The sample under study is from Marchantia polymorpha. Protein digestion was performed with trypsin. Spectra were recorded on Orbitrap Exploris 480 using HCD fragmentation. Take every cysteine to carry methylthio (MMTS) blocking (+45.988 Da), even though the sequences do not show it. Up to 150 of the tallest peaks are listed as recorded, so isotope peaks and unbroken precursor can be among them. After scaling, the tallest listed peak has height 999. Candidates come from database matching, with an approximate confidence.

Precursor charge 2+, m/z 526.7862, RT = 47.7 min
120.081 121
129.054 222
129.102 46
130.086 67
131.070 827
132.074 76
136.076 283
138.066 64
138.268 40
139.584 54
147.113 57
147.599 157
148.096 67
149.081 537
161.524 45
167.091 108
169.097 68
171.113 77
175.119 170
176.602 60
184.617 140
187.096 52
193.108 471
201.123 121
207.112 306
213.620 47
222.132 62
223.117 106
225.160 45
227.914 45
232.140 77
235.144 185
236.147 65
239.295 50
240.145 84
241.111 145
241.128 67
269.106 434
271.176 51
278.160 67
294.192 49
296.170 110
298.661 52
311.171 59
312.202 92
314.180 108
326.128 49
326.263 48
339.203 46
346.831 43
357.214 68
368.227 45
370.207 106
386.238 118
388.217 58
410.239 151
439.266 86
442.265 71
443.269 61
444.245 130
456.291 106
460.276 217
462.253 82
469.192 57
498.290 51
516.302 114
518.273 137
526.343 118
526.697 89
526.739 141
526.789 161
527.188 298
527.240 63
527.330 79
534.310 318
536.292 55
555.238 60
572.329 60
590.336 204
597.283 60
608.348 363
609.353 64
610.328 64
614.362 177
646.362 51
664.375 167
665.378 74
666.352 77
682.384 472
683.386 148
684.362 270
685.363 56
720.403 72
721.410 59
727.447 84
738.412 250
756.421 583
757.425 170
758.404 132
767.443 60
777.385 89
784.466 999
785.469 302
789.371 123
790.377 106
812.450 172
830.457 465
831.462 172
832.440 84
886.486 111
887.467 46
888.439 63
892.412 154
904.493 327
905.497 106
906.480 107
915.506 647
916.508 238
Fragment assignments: 175.119 is y1, 456.291 is y4, 614.362 is y6, 727.447 is y7, 784.466 is y8, 915.506 is y9, 269.106 is b2, 326.128 is b3, 597.283 is b6, 271.176 is y2-NH3, 439.266 is y4-NH3, 767.443 is y8-NH3, 241.111 is a2, 518.273 is precursor-NH3^2, 526.789 is precursor^2, 785.469 is y8 isotope, 916.508 is y9 isotope
What it could be:
* HMGLSAPAIR | firm, 99%
Mods: none
Molecular formula: C45H77N15O12S
Calculated mass: 1051.5597 Da
Error: -1.7 ppm
Share of listed intensity explained: 22%
Bond coverage: 6 of 9
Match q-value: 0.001
Protein's organism: Marchantia polymorpha
Precursor neutral mass: 1051.558 Da
Residues the ladder does not order: S5-A6, P7-I9